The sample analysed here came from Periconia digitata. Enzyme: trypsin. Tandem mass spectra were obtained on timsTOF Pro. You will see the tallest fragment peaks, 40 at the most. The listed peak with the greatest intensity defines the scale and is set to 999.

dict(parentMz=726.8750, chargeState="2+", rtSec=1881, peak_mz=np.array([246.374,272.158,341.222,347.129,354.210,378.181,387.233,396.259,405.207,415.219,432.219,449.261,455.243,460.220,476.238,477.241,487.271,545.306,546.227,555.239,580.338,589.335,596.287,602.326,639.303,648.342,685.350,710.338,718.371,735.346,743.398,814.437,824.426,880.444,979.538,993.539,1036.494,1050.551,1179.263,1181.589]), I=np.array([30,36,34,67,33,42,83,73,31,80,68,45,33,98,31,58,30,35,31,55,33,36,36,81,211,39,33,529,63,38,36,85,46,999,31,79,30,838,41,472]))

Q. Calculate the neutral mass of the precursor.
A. Multiplying (m/z − 1.00728) by 2 gives a neutral mass of 1451.735 Da.

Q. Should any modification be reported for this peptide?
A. No modification to report.

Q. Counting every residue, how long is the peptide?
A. 15 residues.

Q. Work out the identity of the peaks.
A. 880.444 is y9, 1050.551 is y11, 710.338 is y7, 1181.589 is y12, 639.303 is y6, 460.220 is b5, 814.437 is b9, 993.539 is y10, 432.219 is y9-NH3 2+, 718.371 is prec-NH3 2+, 743.398 is b8, 272.158 is b3, 405.207 is y4, 476.238 is y5

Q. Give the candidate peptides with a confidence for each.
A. SAIMGLGLAYAGSNK [0.99]

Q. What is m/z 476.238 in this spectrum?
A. m/z 476.238 is y5: the last 5 residues (AGSNK), charge 1+.